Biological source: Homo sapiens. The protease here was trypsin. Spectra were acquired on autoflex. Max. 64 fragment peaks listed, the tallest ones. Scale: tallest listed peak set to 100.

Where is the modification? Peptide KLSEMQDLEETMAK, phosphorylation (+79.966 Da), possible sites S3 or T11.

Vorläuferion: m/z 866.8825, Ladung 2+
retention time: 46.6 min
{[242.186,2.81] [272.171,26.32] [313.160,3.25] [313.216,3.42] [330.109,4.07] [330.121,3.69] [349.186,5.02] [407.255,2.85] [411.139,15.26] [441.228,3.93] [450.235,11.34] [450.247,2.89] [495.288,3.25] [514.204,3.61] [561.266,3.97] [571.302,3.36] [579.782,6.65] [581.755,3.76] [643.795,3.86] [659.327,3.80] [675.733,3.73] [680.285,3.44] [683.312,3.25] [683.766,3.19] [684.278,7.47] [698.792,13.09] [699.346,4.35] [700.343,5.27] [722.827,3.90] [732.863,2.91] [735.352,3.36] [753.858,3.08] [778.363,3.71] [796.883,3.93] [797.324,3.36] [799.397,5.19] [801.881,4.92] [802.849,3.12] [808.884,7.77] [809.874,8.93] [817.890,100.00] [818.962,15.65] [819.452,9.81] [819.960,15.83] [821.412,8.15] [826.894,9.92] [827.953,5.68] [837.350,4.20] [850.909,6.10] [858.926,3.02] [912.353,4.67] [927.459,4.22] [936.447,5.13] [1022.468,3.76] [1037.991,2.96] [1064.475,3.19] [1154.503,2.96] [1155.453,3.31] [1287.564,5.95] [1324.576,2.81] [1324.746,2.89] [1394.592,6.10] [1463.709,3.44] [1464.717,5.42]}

Position of the modification: S3. Written out: KLS(ph)EMQDLEETMAK. The fragment evidence, y4 at 450.235, y7 at 821.412 and y8 at 936.447, agrees with S3 but not with T11.

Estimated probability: 0.99
Annotation:
b2	242.186
y3	349.186
y4	450.235
y5-H2O	561.266
b5-H3PO4	571.302
b11-H3PO4++	643.795
b11-NH3++	684.278
b6-H3PO4	699.346
y13-H3PO4++	753.858
b6	797.324
y13++	802.849
p-H3PO4++	817.890
y7	821.412
b7	912.353
b8-H3PO4	927.459
y8	936.447
y9	1064.475
b9	1154.503
y11	1324.576